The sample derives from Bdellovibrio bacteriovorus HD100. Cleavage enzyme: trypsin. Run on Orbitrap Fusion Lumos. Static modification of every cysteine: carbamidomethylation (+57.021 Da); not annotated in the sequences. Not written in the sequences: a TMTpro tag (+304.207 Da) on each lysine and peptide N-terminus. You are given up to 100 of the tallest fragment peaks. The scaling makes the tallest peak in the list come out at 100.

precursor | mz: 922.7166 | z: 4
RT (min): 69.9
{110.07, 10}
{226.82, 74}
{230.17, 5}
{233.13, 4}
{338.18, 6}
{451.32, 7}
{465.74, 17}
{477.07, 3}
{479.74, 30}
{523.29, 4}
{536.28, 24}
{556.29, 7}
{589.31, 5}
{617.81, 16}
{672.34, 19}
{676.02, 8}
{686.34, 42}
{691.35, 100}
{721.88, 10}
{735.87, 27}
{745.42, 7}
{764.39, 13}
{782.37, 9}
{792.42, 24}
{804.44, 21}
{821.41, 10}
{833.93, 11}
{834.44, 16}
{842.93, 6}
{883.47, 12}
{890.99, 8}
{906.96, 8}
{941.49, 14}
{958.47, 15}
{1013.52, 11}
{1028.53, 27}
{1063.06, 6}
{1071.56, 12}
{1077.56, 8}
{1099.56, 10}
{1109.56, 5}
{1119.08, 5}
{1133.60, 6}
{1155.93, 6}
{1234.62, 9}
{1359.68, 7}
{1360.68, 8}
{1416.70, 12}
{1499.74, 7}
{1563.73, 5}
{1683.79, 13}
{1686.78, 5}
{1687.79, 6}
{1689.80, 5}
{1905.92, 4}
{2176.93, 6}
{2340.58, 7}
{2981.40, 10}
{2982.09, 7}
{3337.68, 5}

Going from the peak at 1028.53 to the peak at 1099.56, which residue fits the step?
Delta = 71.03; match: alanine (A) (residue mass 71.04).

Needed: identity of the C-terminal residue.
Residue: arginine (R).

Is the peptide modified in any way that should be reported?
Yes. The peptide carries the following: oxidation on M18.

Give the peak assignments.
338.18 [y2], 691.35 [y5], 804.44 [y6], 941.49 [y7], 1028.53 [y8], 1099.56 [y9], 1359.68 [y11], 1416.70 [y12], 1563.73 [y13], 782.37 [y13²⁺], 1109.56 [y20²⁺], 764.39 [b4], 821.41 [b5], 958.47 [b6], 479.74 [b6²⁺], 1071.56 [b7], 536.28 [b7²⁺], 1234.62 [b8], 617.81 [b8²⁺], 686.34 [b9²⁺], 735.87 [b10²⁺], 792.42 [b11²⁺], 842.93 [b12²⁺], 1013.52 [b16²⁺], 676.02 [b16³⁺], 1063.06 [b17²⁺], 1499.74 [y13-CH4SO], 1077.56 [y20-CH4SO²⁺], 833.93 [b12-H2O²⁺], 883.47 [b13-H2O²⁺], 110.07 [imm H], 834.44 [b12-H2O²⁺ M+1], 1360.68 [y11 M+1]

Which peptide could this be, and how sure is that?
GWTDGHLYHVITVGQGVM[+15.9949]GPYASHIPQQYR
Confidence in the match: 0.99

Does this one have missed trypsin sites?
No.

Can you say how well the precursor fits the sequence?
The error is -0.1 ppm, given a calculated m/z of 922.7167.

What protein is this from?
Cytochrome c domain-containing protein (Bd1611, Q6MML6), residues 148 to 177.